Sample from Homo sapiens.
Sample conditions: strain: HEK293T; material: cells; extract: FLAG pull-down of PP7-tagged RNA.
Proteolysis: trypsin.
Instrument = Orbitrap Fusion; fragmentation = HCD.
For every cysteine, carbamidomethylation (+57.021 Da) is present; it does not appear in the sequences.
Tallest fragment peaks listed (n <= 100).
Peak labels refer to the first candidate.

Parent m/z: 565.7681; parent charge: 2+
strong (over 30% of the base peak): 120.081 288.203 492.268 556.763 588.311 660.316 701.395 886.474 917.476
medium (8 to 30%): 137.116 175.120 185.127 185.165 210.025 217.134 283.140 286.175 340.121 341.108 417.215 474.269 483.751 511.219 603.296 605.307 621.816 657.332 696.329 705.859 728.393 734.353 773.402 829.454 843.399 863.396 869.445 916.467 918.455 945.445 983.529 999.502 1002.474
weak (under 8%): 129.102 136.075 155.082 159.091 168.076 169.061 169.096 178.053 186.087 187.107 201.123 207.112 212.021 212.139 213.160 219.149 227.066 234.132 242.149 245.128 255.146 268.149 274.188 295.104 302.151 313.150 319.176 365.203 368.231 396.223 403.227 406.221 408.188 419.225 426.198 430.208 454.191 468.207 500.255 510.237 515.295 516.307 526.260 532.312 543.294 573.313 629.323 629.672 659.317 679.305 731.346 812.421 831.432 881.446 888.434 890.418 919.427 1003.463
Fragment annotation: y1 185.127; y2 286.175; y3 417.215; y4 603.296; y5 660.316; y6 773.402; y7 888.434; y8 945.445; y9 1002.474; b2 186.087; b2-H2O 168.076; b2-NH3 169.061; b4-NH3 341.108; b5-NH3 454.191; b6-NH3 511.219; precursor-H2O++ 556.763; immonium W 159.091
Suggested sequence: QGGDLGWMTR(+10), 0.99
PTMs: a heavy SILAC label on R10
Chemical formula: C41[13C]6H73N11[15N]4O15S
Precursor mass error: +0.2 ppm
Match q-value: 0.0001